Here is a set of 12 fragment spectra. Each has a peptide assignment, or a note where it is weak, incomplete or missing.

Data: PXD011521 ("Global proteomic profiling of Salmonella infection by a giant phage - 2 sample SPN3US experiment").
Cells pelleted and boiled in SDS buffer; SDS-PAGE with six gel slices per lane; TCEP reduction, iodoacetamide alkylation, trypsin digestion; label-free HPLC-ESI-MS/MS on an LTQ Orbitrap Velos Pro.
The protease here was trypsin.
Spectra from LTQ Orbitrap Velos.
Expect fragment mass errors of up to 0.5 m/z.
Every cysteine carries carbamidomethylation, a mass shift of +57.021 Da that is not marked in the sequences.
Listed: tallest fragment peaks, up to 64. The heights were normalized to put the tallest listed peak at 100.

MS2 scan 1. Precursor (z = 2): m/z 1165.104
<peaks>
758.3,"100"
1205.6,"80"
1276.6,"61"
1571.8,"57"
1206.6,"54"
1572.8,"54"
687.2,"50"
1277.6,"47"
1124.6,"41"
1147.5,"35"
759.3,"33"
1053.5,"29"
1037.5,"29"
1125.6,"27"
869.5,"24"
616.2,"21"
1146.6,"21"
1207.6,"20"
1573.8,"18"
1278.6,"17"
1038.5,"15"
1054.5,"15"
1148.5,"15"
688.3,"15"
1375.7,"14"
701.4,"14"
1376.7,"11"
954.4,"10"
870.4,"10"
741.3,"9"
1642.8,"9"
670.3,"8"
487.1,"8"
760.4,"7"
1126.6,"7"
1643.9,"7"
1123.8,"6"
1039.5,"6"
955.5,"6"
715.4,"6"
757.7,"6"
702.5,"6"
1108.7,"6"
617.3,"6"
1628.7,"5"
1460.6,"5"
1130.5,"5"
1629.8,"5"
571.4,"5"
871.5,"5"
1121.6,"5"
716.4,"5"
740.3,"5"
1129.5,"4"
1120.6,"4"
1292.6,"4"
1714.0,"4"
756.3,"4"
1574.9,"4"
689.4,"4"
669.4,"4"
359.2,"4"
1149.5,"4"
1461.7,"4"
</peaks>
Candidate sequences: not identified

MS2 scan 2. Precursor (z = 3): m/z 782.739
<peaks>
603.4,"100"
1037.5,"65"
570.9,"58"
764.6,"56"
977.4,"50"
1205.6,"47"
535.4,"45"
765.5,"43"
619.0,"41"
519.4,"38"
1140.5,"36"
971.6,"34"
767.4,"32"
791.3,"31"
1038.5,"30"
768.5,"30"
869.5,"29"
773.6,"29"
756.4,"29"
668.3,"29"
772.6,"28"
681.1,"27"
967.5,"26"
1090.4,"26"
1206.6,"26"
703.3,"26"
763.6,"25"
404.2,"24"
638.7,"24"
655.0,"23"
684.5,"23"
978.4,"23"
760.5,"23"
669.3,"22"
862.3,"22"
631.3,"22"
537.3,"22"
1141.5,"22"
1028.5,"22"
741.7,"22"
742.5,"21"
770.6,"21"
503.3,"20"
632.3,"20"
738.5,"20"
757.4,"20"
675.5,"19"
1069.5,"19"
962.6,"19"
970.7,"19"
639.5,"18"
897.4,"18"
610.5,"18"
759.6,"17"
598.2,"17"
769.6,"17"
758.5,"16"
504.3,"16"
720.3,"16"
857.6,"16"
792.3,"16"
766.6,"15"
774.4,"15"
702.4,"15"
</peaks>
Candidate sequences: not identified

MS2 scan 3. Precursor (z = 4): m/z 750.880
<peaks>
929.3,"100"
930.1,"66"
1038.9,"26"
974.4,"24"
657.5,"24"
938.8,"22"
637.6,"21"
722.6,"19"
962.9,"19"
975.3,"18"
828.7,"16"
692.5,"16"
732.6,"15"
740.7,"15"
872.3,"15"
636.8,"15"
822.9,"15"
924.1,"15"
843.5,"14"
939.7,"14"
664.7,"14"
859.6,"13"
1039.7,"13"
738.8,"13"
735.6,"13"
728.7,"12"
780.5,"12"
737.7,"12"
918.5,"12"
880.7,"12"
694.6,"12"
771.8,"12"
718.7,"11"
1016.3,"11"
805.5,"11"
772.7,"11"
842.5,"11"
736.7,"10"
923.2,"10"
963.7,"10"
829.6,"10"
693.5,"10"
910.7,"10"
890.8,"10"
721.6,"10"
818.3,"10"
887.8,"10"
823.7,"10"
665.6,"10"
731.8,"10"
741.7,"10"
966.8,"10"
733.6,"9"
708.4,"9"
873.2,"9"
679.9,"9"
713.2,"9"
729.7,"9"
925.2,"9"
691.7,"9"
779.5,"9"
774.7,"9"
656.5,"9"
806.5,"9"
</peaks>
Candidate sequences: unknown

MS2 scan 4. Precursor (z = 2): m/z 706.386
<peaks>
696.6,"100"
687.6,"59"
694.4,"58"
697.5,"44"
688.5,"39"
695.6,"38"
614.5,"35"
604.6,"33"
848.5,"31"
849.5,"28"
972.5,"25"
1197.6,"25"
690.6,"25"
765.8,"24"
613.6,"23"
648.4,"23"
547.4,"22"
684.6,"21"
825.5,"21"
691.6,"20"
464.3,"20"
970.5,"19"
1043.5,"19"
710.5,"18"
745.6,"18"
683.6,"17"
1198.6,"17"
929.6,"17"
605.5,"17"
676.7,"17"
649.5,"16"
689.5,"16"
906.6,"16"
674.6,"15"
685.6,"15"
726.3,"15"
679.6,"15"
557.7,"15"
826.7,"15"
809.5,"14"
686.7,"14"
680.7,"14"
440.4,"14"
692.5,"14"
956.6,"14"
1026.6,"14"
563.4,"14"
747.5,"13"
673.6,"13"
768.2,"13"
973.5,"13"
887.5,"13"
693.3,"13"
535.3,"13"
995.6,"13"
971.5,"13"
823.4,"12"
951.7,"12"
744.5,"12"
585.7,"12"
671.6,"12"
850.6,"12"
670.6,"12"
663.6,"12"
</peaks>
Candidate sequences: unknown

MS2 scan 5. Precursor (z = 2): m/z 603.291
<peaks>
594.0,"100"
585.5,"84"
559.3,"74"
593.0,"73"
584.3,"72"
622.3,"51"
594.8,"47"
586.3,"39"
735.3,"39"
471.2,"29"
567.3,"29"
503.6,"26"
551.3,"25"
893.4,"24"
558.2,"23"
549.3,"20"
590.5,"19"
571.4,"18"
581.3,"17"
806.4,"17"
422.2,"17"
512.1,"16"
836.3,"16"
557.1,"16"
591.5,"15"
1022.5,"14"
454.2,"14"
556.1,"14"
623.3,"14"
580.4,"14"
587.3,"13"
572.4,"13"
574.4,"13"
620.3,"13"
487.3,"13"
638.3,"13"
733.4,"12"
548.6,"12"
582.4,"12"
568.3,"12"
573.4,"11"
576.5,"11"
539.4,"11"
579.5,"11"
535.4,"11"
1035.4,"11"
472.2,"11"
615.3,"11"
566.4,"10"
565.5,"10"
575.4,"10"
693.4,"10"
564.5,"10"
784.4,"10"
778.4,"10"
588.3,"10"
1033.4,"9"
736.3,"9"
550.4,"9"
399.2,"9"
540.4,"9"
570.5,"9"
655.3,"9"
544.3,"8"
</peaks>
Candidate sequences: {"AVDNAIAEM(+15.99)QK": "80%", "AVNDAIAEM(+15.99)QK": "15%"}
Fragment matches for the first candidate:
<peaks>
594.0,"100" = parent-H2O++
585.5,"84" = ?
559.3,"74" = ?
593.0,"73" = ?
584.3,"72" = b6+
622.3,"51" = y5+
594.8,"47" = ?
586.3,"39" = ?
735.3,"39" = y6+
471.2,"29" = b5+
567.3,"29" = b6-NH3+
503.6,"26" = ?
551.3,"25" = y4+
893.4,"24" = ?
558.2,"23" = ?
549.3,"20" = ?
590.5,"19" = ?
571.4,"18" = ?
581.3,"17" = ?
806.4,"17" = y7+
422.2,"17" = y3+
512.1,"16" = ?
836.3,"16" = ?
557.1,"16" = ?
591.5,"15" = ?
1022.5,"14" = ?
454.2,"14" = b5-NH3+
556.1,"14" = ?
623.3,"14" = y5+ iso1
580.4,"14" = ?
587.3,"13" = ?
572.4,"13" = ?
574.4,"13" = ?
620.3,"13" = ?
487.3,"13" = ?
638.3,"13" = b7-NH3+
733.4,"12" = ?
548.6,"12" = ?
582.4,"12" = ?
568.3,"12" = b6-NH3+ iso1
573.4,"11" = ?
576.5,"11" = ?
539.4,"11" = ?
579.5,"11" = ?
535.4,"11" = ?
1035.4,"11" = y9+
472.2,"11" = b5+ iso1
615.3,"11" = ?
566.4,"10" = ?
565.5,"10" = ?
575.4,"10" = ?
693.4,"10" = ?
564.5,"10" = ?
784.4,"10" = b8+
778.4,"10" = ?
588.3,"10" = ?
1033.4,"9" = ?
736.3,"9" = y6+ iso1
550.4,"9" = ?
399.2,"9" = ?
540.4,"9" = ?
570.5,"9" = ?
655.3,"9" = b7+
544.3,"8" = ?
</peaks>

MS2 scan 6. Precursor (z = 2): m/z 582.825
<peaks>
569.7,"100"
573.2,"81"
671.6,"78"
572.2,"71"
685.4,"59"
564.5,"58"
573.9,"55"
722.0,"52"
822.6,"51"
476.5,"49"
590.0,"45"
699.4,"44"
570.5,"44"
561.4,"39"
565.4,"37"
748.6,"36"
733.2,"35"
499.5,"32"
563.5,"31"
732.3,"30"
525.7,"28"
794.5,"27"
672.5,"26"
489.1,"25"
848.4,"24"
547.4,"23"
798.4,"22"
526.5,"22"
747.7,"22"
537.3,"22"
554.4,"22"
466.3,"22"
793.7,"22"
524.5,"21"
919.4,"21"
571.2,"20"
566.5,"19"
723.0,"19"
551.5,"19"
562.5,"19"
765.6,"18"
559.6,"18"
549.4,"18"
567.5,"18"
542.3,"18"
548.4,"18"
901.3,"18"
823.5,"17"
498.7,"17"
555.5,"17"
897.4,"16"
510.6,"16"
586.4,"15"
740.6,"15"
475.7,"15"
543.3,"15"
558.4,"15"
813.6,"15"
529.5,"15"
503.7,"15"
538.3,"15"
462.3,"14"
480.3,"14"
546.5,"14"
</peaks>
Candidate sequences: no peptide assigned

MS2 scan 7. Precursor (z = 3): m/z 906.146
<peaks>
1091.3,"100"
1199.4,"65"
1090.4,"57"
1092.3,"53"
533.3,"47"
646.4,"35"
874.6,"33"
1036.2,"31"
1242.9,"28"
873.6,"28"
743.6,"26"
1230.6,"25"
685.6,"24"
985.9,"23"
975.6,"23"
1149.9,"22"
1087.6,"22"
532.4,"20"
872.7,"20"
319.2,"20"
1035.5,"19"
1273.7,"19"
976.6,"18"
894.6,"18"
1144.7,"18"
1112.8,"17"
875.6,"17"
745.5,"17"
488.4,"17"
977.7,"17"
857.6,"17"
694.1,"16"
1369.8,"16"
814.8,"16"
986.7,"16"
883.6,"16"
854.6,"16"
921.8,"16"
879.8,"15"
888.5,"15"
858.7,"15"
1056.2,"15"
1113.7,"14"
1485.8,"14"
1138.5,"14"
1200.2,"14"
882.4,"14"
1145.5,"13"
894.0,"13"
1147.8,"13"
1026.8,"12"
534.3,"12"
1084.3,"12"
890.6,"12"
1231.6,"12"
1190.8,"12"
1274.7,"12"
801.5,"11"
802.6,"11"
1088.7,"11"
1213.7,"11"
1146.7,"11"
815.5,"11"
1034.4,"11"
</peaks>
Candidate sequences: not identified

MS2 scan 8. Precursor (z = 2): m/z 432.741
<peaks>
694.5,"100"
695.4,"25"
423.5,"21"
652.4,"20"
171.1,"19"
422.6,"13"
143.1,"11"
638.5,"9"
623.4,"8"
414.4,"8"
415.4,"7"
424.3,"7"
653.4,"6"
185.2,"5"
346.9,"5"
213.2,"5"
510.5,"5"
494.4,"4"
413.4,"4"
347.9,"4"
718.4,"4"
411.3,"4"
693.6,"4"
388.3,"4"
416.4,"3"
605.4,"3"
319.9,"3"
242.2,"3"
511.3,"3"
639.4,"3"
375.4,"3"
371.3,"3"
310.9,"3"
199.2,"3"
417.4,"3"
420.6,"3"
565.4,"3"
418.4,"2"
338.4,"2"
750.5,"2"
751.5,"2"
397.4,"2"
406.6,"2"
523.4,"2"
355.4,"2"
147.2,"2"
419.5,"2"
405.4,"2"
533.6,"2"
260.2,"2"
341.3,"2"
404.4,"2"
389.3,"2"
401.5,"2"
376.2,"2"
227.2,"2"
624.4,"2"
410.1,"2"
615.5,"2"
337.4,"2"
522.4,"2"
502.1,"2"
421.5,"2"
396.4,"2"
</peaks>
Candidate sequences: {"AVAEAYLK": "98%"}
Fragment matches:
<peaks>
694.5,"100" = y6+
695.4,"25" = y6+ iso1
423.5,"21" = ?
652.4,"20" = ?
171.1,"19" = b2+
422.6,"13" = ?
143.1,"11" = a2+
638.5,"9" = ?
623.4,"8" = y5+
414.4,"8" = ?
415.4,"7" = ?
424.3,"7" = ?
653.4,"6" = ?
185.2,"5" = ?
346.9,"5" = ?
213.2,"5" = ?
510.5,"5" = ?
494.4,"4" = y4+
413.4,"4" = ?
347.9,"4" = ?
718.4,"4" = b7+
411.3,"4" = ?
693.6,"4" = ?
388.3,"4" = ?
416.4,"3" = ?
605.4,"3" = ?
319.9,"3" = ?
242.2,"3" = ?
511.3,"3" = ?
639.4,"3" = ?
375.4,"3" = ?
371.3,"3" = b4+
310.9,"3" = ?
199.2,"3" = ?
417.4,"3" = ?
420.6,"3" = ?
565.4,"3" = ?
418.4,"2" = ?
338.4,"2" = ?
750.5,"2" = ?
751.5,"2" = ?
397.4,"2" = ?
406.6,"2" = ?
523.4,"2" = ?
355.4,"2" = ?
147.2,"2" = y1+
419.5,"2" = ?
405.4,"2" = ?
533.6,"2" = ?
260.2,"2" = y2+
341.3,"2" = ?
404.4,"2" = ?
389.3,"2" = ?
401.5,"2" = ?
376.2,"2" = ?
227.2,"2" = ?
624.4,"2" = y5+ iso1
410.1,"2" = ?
615.5,"2" = ?
337.4,"2" = ?
522.4,"2" = ?
502.1,"2" = ?
421.5,"2" = ?
396.4,"2" = ?
</peaks>

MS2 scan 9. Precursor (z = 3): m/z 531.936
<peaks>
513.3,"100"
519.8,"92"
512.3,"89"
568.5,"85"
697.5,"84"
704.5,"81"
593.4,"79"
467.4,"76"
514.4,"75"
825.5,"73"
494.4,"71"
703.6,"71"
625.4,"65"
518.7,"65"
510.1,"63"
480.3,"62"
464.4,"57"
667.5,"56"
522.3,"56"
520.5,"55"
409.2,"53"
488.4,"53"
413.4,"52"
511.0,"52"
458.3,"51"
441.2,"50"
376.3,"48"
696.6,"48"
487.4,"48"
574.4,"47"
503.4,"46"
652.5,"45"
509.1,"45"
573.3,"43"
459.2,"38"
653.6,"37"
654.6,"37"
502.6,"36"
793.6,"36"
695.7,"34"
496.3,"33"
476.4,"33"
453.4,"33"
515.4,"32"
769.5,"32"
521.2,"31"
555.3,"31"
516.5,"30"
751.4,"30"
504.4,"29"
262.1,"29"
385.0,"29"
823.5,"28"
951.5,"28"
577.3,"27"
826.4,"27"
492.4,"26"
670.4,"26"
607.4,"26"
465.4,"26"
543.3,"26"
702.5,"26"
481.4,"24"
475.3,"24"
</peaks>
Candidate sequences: unassigned

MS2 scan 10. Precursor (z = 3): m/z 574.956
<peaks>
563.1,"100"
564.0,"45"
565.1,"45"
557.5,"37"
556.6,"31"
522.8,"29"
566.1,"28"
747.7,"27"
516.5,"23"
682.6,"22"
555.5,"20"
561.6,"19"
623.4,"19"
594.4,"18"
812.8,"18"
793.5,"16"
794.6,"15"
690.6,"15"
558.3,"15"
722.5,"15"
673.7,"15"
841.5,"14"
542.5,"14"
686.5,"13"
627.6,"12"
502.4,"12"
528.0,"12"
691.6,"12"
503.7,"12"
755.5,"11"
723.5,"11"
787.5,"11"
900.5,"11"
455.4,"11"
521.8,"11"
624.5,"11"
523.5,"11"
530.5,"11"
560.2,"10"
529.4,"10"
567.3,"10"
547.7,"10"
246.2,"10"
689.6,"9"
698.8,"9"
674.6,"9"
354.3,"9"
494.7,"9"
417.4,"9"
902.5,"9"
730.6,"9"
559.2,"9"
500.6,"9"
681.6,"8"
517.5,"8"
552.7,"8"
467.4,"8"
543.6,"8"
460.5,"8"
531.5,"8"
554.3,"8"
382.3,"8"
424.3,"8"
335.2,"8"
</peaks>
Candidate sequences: not identified

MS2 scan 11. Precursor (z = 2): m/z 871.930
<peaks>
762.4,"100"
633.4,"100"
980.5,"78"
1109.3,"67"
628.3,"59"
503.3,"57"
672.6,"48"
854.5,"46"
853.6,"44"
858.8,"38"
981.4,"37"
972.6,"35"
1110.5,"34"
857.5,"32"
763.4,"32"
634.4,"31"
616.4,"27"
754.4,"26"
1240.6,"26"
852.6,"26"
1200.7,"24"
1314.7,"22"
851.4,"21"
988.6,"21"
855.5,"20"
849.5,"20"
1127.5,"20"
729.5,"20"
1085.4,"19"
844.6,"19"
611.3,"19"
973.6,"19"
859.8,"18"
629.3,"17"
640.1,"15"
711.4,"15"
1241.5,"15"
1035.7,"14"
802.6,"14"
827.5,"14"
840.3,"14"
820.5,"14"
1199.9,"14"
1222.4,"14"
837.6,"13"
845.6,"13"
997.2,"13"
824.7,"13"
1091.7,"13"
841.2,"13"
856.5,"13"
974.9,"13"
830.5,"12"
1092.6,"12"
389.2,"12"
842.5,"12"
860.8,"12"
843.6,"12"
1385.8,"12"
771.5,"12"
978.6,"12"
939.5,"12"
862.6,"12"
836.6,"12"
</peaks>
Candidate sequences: no peptide assigned

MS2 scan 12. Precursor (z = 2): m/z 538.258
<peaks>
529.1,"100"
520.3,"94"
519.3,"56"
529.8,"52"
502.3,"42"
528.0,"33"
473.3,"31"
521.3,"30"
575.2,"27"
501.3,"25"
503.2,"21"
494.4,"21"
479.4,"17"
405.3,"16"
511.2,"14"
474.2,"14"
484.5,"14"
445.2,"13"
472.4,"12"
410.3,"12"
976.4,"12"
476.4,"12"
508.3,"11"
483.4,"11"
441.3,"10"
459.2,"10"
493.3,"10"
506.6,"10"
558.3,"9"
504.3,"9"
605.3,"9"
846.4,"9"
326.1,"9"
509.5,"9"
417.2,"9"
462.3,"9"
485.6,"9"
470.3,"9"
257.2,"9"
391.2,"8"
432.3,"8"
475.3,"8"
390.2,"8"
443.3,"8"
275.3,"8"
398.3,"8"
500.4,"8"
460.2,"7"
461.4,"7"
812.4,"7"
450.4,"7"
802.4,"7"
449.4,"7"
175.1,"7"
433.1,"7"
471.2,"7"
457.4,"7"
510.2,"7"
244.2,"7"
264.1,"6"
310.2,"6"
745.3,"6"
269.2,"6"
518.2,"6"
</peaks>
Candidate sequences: no confident match